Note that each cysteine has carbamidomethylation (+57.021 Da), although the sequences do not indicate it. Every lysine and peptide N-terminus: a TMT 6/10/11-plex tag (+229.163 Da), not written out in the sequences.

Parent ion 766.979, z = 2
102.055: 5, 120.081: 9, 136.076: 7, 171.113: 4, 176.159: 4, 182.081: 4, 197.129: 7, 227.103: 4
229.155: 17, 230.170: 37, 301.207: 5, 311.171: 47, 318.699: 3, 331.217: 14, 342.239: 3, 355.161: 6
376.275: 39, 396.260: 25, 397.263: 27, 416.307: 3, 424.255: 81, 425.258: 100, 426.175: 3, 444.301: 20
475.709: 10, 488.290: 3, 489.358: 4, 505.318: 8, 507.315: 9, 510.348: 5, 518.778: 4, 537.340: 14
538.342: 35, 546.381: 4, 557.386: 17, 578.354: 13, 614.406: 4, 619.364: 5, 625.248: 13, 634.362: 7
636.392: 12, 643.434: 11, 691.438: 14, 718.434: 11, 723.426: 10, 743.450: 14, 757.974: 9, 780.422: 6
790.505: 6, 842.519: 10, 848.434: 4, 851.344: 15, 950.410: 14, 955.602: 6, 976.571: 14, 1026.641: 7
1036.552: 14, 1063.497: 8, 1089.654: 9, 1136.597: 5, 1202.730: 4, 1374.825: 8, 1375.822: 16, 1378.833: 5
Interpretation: TLLGEVLAMK
Confidence: 0.99
PTMs: only the fixed ones
Chemical formula: C64[13C]8H127N13[15N]2O18S
Matched intensity: 30%
Bond coverage: 9 of 9
Matched peaks: y(1) 376.275, cleaved tag 230.170, b(2) 444.301, b(3) 557.386, b(1) 331.217, b(5) 743.450, y(7) 976.571, y(4) 691.438, y(3) 578.354, b(6) 842.519, y(2) 507.315, precursor-H2O^2 757.974, y(8) 1089.654, b(8) 1026.641, b(7) 955.602, y(5) 790.505, imm(E) 102.055, y(9) 1202.730, b(4) 614.406, a(2) 416.307

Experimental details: Organism of origin: Oceanidesulfovibrio marinus. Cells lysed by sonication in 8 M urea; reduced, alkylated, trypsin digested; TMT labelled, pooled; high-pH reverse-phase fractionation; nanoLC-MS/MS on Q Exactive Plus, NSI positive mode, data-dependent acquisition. Sample conditions: run type: fraction series; strain: CS1; material: cells. The digestion used trypsin. The mass spectrometer used was Q Exactive Plus, with HCD as the fragmentation method.